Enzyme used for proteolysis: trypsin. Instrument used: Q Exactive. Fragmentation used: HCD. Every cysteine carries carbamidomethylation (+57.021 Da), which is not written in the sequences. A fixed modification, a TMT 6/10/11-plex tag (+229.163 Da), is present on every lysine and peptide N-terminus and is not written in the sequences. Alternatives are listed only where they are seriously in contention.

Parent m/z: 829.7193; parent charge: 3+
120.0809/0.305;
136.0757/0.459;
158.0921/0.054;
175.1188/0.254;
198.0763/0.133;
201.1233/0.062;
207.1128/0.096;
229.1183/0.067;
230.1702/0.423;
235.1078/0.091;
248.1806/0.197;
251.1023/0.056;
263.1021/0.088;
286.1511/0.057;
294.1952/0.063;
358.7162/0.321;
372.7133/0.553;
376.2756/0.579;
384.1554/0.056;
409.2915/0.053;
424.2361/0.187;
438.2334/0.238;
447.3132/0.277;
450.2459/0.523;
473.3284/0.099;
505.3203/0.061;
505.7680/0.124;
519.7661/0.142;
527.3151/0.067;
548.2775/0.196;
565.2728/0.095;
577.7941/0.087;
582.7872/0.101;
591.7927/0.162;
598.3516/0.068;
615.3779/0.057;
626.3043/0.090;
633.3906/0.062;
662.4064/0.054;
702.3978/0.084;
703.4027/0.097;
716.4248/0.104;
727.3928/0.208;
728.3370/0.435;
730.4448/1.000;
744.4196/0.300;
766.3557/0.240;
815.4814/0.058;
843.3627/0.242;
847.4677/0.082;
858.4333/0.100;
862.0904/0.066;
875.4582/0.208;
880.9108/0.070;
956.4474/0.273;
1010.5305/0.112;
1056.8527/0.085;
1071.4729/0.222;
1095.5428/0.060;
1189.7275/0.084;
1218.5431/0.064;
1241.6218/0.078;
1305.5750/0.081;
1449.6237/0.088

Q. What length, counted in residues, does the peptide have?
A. 19 residues.

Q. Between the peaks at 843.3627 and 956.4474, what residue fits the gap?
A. Observed difference: 113.0847. Matching residue: leucine or isoleucine (L/I). Residue mass: 113.0841.

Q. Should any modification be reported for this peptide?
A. No.

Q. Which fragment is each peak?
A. {"b5(2+)": 372.7133, "y3": 450.2459, "Y immonium": 136.0757, "y5": 728.3370, "intact tag": 230.1702, "F immonium": 120.0809, "b5": 744.4196, "y7": 956.4474, "y1": 175.1188, "y6": 843.3627, "b12(2+)": 766.3557, "b6(2+)": 438.2334, "y8": 1071.4729, "b5-17": 727.3928, "b6": 875.4582, "b8(2+)": 548.2775, "b9(2+)": 591.7927, "b7(2+)": 519.7661, "a5": 716.4248, "b9-18(2+)": 582.7872, "b6-17": 858.4333, "SF-28 internal": 207.1128, "y4": 565.2728, "SF internal": 235.1078, "b10-18(2+)": 626.3043, "FD internal": 263.1021, "y12": 1449.6237, "a6": 847.4677, "y10": 1305.5750, "b4-17": 598.3516, "DL internal": 229.1183, "b3-17": 527.3151, "y9": 1218.5431, "DL-28 internal": 201.1233, "b8": 1095.5428, "b4": 615.3779, "y2-17": 286.1511, "y1-17": 158.0921}

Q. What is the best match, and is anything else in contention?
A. RSAAEMYGSSFDLDYDFQR (0.99)

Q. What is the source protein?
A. Isoform C1 of Heterogeneous nuclear ribonucleoproteins C1/C2 (HNRNPC, P07910-2), residues 99 to 117.

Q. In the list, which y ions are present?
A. y1, y3, y4, y5, y6, y7, y8, y9, y10 and y12.

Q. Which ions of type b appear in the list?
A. b4, b5, b6, b7, b8, b9 and b12.

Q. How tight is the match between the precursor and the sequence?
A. Calculated m/z 829.7198 implies an error of -0.6 ppm.